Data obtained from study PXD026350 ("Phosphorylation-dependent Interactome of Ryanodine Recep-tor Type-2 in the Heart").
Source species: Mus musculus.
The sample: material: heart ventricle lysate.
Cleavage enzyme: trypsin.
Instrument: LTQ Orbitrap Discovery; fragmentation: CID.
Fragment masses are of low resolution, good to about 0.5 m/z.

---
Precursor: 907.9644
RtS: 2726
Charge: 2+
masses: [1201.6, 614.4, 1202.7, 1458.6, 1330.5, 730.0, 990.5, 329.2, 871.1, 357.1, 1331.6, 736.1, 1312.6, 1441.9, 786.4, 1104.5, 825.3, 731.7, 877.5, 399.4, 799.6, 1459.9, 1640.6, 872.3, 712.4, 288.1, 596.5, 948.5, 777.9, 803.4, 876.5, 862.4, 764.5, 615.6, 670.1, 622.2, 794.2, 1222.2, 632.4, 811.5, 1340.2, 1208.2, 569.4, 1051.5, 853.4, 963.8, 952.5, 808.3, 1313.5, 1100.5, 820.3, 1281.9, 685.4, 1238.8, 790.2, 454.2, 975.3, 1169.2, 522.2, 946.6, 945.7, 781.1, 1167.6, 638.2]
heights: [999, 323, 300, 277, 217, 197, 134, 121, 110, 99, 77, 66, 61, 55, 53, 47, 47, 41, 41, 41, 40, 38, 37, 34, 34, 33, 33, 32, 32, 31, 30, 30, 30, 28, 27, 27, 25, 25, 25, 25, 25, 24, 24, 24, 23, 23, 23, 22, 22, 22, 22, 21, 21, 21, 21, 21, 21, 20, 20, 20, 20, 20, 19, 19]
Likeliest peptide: [+57.0215]-WLKEPNPEAEELFR
Confidence: medium
Observed mass: 1813.914 Da
Labelled peaks:
a2: 329.2
b2: 357.1
b4: 614.4
y12^2: 730.0
y13^2: 786.4
b6-NH3: 808.3
b6: 825.3
y8: 990.5
b8: 1051.5
y10: 1201.6
y10 iso1: 1202.7
y11-H2O: 1312.6
y11: 1330.5
y11 iso1: 1331.6
y12: 1458.6
b13: 1640.6